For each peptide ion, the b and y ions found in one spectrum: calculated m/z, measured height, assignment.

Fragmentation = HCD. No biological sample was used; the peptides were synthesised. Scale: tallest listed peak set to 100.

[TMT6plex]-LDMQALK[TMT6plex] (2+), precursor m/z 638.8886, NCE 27
343.254 44 b_1
376.276 50 y_1
458.281 100 b_2
489.360 16 y_2
560.397 25 y_3
589.322 19 b_3
688.456 18 y_4
717.380 21 b_4
788.417 23 b_5
819.496 62 y_5
901.501 24 b_6
934.523 31 y_6

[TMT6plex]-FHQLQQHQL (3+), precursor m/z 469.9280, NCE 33
132.102 6 y_1
257.652 21 b_2++
260.160 8 y_2
321.682 83 b_3++
327.172 1 y_5++
377.239 42 b_1
378.224 20 b_4++
397.219 18 y_3
442.253 32 b_5++
506.282 33 b_6++
514.298 100 b_2
525.278 5 y_4
574.812 15 b_7++
638.841 2 b_8++
642.356 23 b_3
653.337 9 y_5
755.440 12 b_4
766.421 10 y_6
883.499 13 b_5
894.479 2 y_7
1011.557 15 b_6

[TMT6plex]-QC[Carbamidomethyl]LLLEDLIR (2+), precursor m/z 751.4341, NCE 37
175.119 69 y_1
288.203 7 y_2
358.229 35 b_1
401.287 100 y_3
516.314 27 y_4
518.259 29 b_2
631.344 40 b_3
645.357 7 y_5
744.428 62 b_4
758.441 13 y_6
857.512 26 b_5
871.525 17 y_7
984.609 13 y_8
986.554 18 b_6
1101.581 79 b_7
1144.639 29 y_9
1214.665 18 b_8
1327.749 9 b_9

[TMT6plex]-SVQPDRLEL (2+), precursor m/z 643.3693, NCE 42
132.102 7 y_1
261.145 4 y_2
317.202 54 b_1
416.271 57 b_2
456.759 27 b_6++
513.301 11 b_7++
530.330 44 y_4
544.329 100 b_3
577.822 7 b_8++
641.382 1 b_4
645.357 1 y_5
742.409 16 y_6
756.409 23 b_5
870.468 6 y_7
969.536 7 y_8

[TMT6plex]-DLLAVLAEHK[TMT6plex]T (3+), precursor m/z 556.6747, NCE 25
307.695 81 y_3++
345.197 42 b_1
372.216 23 y_4++
407.735 44 y_5++
464.277 33 y_6++
477.323 67 y_2
596.350 65 b_9++
614.382 77 y_3
642.402 33 b_4
662.414 56 y_10++
741.471 100 b_5
743.425 47 y_4
814.462 47 y_5
854.555 30 b_6
925.592 28 b_7
1054.635 35 b_8

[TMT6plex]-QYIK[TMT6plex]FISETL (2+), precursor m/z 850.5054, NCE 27
233.150 6 y_2
358.229 29 b_1
362.192 1 y_3
449.224 2 y_4
521.292 14 b_2
569.855 27 b_5++
626.397 100 b_6++
634.376 15 b_3
669.913 32 b_7++
709.377 3 y_6
734.434 97 b_8++
784.958 99 b_9++
991.634 4 b_4
1066.635 10 y_7
1138.703 2 b_5
1179.719 4 y_8
1251.786 3 b_6
1342.782 11 y_9